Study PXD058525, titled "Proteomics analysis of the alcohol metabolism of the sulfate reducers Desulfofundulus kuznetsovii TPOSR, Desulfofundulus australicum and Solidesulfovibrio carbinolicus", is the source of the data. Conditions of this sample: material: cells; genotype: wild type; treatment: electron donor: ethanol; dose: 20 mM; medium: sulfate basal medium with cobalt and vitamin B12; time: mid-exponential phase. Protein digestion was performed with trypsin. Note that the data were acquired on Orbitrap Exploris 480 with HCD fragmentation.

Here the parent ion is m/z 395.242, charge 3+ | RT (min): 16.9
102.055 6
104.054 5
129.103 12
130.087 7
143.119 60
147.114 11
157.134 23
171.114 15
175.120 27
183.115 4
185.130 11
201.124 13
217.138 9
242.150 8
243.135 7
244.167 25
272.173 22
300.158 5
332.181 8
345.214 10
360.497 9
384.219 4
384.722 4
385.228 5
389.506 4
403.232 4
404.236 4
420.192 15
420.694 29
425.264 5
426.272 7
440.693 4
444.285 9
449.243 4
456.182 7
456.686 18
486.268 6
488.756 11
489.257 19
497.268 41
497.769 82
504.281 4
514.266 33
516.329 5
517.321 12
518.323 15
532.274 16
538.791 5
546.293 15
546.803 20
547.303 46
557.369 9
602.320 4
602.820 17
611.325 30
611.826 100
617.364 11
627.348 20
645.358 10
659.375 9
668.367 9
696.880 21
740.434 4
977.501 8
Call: LRDEILVTPK, highly likely, 90%
Elemental formula: C53H94N14O16
Calculated monoisotopic mass: 1182.6972 Da
Intensity explained: 16%
From protein: Phenylacetate-coenzyme A ligase (C3Y92_12505, A0A4P6HLI3)
Protein positions: 397-406
Observed mass: 1182.704 Da
Labelled peaks: 147.114 is y1, 244.167 is y2, 345.214 is y3, 444.285 is y4, 557.369 is y5, 514.266 is b4, 627.348 is b5, 740.434 is b6, 129.103 is y1-H2O, 130.087 is y1-NH3, 426.272 is y4-H2O, 486.268 is a4, 102.055 is immonium E